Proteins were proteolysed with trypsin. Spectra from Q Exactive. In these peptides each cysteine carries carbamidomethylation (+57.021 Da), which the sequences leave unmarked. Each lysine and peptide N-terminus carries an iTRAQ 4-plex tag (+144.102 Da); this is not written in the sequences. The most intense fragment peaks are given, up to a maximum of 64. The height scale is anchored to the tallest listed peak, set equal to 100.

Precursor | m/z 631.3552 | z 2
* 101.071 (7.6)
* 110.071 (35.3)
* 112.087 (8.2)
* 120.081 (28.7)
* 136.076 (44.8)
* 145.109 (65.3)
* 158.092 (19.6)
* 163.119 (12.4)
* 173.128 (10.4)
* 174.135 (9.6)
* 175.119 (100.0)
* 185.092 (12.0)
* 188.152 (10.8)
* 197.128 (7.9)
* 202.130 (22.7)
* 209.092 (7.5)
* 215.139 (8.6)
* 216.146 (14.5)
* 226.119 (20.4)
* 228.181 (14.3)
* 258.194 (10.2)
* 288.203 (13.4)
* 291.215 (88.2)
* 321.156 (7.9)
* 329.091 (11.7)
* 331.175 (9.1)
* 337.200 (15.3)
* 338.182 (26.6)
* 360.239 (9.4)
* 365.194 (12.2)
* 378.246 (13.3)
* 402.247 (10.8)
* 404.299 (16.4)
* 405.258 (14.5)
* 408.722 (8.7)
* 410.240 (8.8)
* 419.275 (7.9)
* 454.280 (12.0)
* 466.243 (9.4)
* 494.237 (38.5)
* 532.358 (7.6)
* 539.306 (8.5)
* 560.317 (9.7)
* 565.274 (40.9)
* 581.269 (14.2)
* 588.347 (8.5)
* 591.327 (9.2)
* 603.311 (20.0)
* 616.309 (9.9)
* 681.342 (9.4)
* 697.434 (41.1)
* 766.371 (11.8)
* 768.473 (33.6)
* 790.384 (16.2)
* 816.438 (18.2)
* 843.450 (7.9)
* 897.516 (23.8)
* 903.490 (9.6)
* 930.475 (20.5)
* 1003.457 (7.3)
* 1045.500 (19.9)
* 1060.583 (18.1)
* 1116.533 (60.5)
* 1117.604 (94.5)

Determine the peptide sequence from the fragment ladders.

Converting the precursor at m/z 631.3552 (2+) to neutral mass gives 1260.696 Da.

The y ladder begins at 19.018 (water plus a proton) and is read from the C-terminus:
y1 175.119: +156.101 = R
y2 288.203: +113.084 = L/I
y 697.434: +409.231 = a stretch that the mass alone does not identify
y 768.473: +71.039 = A
y 897.516: +129.043 = E
y 1060.583: +163.067 = Y
Last y ion to MH+: 201.12 = G with the terminal +144.10

Starting from a proton (1.007), the b series reads from the N-terminus:
b1 202.130: +201.123 = G with the terminal +144.10
b2 365.194: +163.064 = Y
b3 494.237: +129.043 = E
b4 565.274: +71.037 = A
b6 790.384: +225.110 = possibly P + Q (order not shown)

Joining the ladders at b 790.384 and y 288.203: 184.12 = possibly A + L/I (order not shown)

The steps fix GYEA[gap 225.110][gap 184.12]LR, where a mass stands for residues that they leave open. Leu and Ile weigh the same, so both are written L.

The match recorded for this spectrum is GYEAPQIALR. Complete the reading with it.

PQ accounts for the 225.110 gap (calc. 225.111).
IA accounts for the 184.12 gap (calc. 184.121).
Whole peptide: calculated 1260.695 Da, measured 1260.696.

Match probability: 99%
Fragment annotation:
imm(Q)	101.071
imm(R-NH3)	112.087
imm(Y)	136.076
tag ion	145.109
y1-NH3	158.092
a1	174.135
y1	175.119
b1	202.130
y2	288.203
a2	337.200
b2	365.194
int APQI	410.240
a3	466.243
b3	494.237
b4	565.274
y6	697.434
y7	768.473
b6	790.384
y8	897.516
y9	1060.583